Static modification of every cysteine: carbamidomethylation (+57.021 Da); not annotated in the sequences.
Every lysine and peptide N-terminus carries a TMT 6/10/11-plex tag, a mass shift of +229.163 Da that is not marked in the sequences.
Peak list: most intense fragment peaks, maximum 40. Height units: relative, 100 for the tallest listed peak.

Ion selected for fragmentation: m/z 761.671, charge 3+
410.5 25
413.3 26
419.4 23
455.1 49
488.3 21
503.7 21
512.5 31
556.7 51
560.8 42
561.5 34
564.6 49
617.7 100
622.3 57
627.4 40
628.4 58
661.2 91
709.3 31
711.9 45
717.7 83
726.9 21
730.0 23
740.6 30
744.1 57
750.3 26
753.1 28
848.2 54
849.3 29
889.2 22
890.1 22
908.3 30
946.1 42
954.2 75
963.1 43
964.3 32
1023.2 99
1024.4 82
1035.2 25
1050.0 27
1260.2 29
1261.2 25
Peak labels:
y7: 848.2
y8: 963.1
y9: 1050.0
y11: 1260.2
b4: 622.3
b6^2: 419.4
b7: 908.3
b8: 1023.2
b9^2: 560.8
b10^2: 617.7
b11^2: 661.2
b16^2: 954.2
b5 or b12-H2O^2: 709.3
y7+i: 849.3
y11+i: 1261.2
Call: SFSASQADPLSDPDQMNED, probability 90%
PTMs: only the fixed ones
Elemental formula: C91[13C]4H144N23[15N]O39S
Cleavages seen: 9 of 18
Source protein: Pro-glucagon (GCG, P01275)
Precursor neutral mass: 2281.991 Da
Termini: one end was not made by the enzyme

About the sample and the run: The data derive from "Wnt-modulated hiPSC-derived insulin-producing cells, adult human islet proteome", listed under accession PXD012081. Taxon: Homo sapiens. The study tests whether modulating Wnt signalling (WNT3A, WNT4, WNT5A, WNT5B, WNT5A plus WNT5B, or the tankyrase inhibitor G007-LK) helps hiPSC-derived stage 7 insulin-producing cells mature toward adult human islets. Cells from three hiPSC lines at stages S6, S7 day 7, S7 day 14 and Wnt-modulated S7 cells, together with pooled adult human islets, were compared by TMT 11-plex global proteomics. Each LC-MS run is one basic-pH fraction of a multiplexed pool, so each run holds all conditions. Sample conditions: run type: fraction series; material: hiPSC-derived pancreatic endocrine cells and adult pancreatic islets (mixed in TMT pool); extract: basic pH reversed-phase peptide fraction. The peptides result from digestion with trypsin. Acquisition: CID on Orbitrap Fusion. Low-resolution MS/MS; allow 0.5 m/z on fragment masses.